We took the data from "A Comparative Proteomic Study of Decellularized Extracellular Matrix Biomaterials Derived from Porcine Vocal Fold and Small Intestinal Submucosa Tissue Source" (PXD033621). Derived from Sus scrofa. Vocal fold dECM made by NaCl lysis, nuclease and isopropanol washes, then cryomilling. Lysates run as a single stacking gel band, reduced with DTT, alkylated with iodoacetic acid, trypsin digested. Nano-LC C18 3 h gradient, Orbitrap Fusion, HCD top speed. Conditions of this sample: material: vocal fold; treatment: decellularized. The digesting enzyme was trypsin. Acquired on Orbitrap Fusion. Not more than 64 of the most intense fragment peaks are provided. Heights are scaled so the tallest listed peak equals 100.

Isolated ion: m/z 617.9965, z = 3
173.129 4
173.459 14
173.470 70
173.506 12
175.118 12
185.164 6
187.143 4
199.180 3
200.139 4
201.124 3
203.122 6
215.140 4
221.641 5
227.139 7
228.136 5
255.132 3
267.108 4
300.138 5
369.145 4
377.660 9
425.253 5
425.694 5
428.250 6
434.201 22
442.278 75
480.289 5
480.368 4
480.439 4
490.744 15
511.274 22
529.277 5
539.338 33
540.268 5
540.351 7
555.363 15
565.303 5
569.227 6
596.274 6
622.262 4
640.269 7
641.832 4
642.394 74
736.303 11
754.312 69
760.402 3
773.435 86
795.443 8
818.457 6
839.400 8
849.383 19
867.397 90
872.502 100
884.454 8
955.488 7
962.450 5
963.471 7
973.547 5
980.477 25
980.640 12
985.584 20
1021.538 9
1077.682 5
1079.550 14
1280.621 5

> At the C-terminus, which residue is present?
It is arginine (R).

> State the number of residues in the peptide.
Residues: 17.

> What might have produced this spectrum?
  EHSNTANIIVMSLPVAR (very high, 99%)

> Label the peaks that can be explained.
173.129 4 internal-SL-CO
173.459 14 none
173.470 70 none
173.506 12 none
175.118 12 y1
185.164 6 none
187.143 4 none
199.180 3 none
200.139 4 internal-NI-CO
201.124 3 internal-SL
203.122 6 none
215.140 4 none
221.641 5 y4++
227.139 7 none
228.136 5 internal-NI
255.132 3 none
267.108 4 b2
300.138 5 none
369.145 4 b7-NH3++
377.660 9 b7++
425.253 5 y4-NH3
425.694 5 none
428.250 6 none
434.201 22 b8++
442.278 75 y4
480.289 5 none
480.368 4 none
480.439 4 none
490.744 15 b9++
511.274 22 none
529.277 5 none
539.338 33 none
540.268 5 none
540.351 7 none
555.363 15 y5
565.303 5 none
569.227 6 b5
596.274 6 none
622.262 4 b6-H2O
640.269 7 b6
641.832 4 none
642.394 74 y6
736.303 11 b7-H2O
754.312 69 b7
760.402 3 none
773.435 86 y7
795.443 8 none
818.457 6 none
839.400 8 a8
849.383 19 b8-H2O
867.397 90 b8
872.502 100 y8
884.454 8 none
955.488 7 none
962.450 5 none
963.471 7 none
973.547 5 none
980.477 25 b9
980.640 12 none
985.584 20 y9
1021.538 9 none
1077.682 5 none
1079.550 14 b10
1280.621 5 none

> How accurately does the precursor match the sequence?
Theoretical m/z 617.9964; mass error +0.2 ppm.

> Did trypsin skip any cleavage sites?
The peptide contains none.